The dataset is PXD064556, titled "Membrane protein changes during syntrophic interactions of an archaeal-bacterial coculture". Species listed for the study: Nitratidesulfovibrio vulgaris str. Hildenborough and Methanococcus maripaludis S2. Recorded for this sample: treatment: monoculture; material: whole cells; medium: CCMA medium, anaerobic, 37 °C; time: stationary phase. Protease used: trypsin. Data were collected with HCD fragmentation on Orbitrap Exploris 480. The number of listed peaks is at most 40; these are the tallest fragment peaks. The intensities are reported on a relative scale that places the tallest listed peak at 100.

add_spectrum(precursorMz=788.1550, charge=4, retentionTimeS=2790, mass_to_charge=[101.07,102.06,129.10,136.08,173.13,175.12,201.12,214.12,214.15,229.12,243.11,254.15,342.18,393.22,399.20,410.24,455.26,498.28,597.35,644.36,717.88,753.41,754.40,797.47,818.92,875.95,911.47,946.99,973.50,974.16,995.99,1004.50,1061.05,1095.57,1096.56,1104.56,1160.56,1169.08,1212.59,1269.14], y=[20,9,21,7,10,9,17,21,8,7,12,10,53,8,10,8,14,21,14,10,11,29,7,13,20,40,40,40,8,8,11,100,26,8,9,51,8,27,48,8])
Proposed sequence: VNQIGTLSESIDAANMAFRNGYSLVVSHR (confidence 0.99)
PTMs: none; Molecular formula: C135H217N41O44S; Calculated monoisotopic mass: 3148.5724 Da; Share of listed intensity explained: 88%; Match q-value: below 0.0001; Species: Methanococcus maripaludis; Measured neutral mass: 3148.591 Da; Stretches of unproven order: V1-N2, G5-T6, R19-Y22, S23-L24, V26-H28
Peak identities:
- 1004.50: y18++
- 342.18: b3
- 1104.56: y20++
- 1212.59: y22++
- 875.95: y15++
- 911.47: y16++
- 946.99: y17++
- 753.41: y13++
- 1169.08: y21++
- 1061.05: y19++
- 214.12: b2
- 498.28: y4
- 818.92: y14++
- 101.07: Imm-Q
- 201.12: int LS
- 597.35: y5
- 455.26: b4
- 797.47: y7
- 243.11: int NQ
- 995.99: y18-NH3++
- 717.88: y12++
- 173.13: int LS-CO
- 644.36: y11++
- 175.12: y1
- 102.06: Imm-E
- 1095.57: y20-H2O++
- 1269.14: y23++
- 1160.56: y21-NH3++
- 229.12: int ID
- 136.08: Imm-Y